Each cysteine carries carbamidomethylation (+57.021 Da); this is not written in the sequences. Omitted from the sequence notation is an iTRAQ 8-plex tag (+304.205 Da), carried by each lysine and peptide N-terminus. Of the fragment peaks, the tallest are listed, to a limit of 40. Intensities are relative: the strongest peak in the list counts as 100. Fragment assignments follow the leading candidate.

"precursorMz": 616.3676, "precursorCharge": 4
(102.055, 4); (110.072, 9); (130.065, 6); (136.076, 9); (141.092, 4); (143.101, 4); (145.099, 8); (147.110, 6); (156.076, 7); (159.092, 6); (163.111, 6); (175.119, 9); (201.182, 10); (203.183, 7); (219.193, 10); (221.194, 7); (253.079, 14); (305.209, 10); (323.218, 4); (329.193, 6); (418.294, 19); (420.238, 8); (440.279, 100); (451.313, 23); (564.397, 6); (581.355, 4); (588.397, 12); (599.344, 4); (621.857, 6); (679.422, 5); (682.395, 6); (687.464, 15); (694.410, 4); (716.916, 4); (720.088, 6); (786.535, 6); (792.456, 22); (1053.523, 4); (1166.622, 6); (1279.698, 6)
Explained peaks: y1 175.119, y3 329.193, y8(2+) 440.279, y13(2+) 716.916, y19(3+) 682.395, b1 418.294, b3 588.397, b9(2+) 621.857, b12(2+) 792.456, y5-NH3 581.355
ID: IIGATNRPDIIDPAILRPGR
Assignment confidence: 90%
Other candidates: -
PTMs: only the fixed ones
Chemical formula: C102[13C]7H188N33[15N]O30
Theoretical neutral mass: 2461.4436 Da
Error: -0.9 ppm
Backbone bonds with an ion: 7 of 19
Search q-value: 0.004
From protein: vesicle-fusing ATPase (C7M84_002897, A0A423TPP0)
Position in protein: 614-633
Organism: Penaeus vannamei
Specificity: one end was not made by the enzyme

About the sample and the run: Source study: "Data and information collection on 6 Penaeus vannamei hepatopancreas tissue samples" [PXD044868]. Sample from Penaeus vannamei. Experimental condition: material: hepatopancreas; treatment: white spot syndrome virus infection; time: 12 h post infection. Digestion of the proteins employed trypsin. These spectra were measured on Q Exactive HF.